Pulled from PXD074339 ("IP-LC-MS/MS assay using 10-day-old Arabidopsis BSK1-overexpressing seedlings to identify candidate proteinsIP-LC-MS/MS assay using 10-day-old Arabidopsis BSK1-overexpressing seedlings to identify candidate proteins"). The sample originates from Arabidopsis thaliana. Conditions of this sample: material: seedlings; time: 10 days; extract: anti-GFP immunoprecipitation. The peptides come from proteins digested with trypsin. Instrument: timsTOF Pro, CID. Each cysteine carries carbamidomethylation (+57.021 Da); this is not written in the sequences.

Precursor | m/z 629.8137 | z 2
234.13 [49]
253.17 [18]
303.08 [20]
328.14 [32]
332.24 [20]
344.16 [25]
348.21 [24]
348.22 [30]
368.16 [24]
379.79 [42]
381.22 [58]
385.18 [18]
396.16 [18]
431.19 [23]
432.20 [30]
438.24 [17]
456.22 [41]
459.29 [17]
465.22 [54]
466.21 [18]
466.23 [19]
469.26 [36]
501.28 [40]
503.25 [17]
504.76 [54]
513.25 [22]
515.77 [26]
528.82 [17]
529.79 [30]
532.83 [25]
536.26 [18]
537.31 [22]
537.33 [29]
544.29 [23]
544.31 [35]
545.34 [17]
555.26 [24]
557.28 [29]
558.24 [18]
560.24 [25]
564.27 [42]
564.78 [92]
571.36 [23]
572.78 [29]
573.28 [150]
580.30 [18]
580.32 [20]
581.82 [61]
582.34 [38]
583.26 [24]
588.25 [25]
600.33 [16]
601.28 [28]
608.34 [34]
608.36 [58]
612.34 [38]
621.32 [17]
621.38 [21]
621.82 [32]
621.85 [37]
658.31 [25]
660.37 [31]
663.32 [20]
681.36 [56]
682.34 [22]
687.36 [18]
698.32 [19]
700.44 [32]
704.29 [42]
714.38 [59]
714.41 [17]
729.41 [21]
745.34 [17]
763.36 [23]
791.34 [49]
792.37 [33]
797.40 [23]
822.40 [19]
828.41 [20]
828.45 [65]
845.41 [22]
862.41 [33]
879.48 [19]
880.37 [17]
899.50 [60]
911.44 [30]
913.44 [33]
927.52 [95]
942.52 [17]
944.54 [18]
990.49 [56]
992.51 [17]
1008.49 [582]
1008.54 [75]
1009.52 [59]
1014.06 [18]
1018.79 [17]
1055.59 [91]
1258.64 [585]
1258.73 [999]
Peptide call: IHPTEHYYAK 0.99
Monoisotopic mass: 1257.6142 Da
Precursor error: -1.1 ppm
Share of listed intensity explained: 31%
Bonds covered: 5 of 9
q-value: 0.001
Fragment assignments:
- 348.21: b3
- 381.22: y3
- 456.22: y7++
- 504.76: y8++
- 544.29: y4
- 564.27: y9-H2O++
- 573.28: y9++
- 911.44: y7
- 990.49: y8-H2O
- 1008.49: y8
- 1258.64: precursor